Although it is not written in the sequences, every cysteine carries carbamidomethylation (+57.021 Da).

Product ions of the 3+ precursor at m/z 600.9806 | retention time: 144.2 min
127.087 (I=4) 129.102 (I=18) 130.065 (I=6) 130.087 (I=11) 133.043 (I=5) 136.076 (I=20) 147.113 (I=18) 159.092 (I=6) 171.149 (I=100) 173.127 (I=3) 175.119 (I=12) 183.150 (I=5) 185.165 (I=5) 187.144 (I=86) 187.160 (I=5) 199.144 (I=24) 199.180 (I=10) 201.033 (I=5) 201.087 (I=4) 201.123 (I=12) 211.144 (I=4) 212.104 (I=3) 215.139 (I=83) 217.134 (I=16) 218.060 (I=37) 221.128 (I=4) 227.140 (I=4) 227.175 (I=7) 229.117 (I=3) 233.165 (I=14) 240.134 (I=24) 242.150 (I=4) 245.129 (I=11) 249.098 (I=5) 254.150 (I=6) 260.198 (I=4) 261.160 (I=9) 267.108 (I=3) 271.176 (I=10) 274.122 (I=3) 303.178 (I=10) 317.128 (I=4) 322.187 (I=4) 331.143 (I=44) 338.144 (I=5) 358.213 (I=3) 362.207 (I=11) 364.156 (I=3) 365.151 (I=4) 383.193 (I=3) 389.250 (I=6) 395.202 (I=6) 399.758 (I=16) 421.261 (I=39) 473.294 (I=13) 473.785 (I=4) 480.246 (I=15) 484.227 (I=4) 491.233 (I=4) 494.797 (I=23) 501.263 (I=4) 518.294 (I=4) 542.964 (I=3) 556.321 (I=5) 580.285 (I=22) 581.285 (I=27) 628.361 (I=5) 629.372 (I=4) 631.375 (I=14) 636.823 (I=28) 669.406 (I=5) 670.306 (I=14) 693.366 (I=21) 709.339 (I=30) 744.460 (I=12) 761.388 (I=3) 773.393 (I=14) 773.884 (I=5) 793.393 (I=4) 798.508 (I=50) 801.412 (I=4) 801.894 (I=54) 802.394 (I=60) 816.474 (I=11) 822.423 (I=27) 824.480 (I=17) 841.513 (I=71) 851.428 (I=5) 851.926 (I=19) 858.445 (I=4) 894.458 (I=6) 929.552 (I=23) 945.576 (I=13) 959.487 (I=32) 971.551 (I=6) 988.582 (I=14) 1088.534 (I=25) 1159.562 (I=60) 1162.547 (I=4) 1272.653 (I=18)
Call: VVGCLIAEHIQWGYR
How sure: 0.99
PTMs: only the fixed ones; Error: +3.3 ppm; Matched intensity: 42%; From protein: N-acetyltransferase ESCO1 (ESCO1, Q5FWF5); Taxon: Homo sapiens; Measured neutral mass: 1799.920 Da; Order not shown by the fragments: G13-Y14
Fragment matches: 175.12 = y1; 395.20 = y3; 581.29 = y4; 709.34 = y5; 822.42 = y6; 959.49 = y7; 480.25 = y7²⁺; 1088.53 = y8; 1159.56 = y9; 580.29 = y9²⁺; 1272.65 = y10; 636.82 = y10²⁺; 693.37 = y11²⁺; 773.39 = y12²⁺; 801.89 = y13²⁺; 851.43 = y14²⁺; 199.14 = b2; 793.39 = y13-NH3²⁺; 171.15 = a2; 317.13 = int VGC; 331.14 = int GCL; 338.14 = int AEH; 133.04 = Imm-C(cam); 136.08 = Imm-Y; 159.09 = Imm-W; 802.39 = y13²⁺ M+1

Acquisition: The sample is from Homo sapiens. Conditions of this sample: strain: LoVo. Protein cleavage by trypsin. Fragmentation technique: HCD.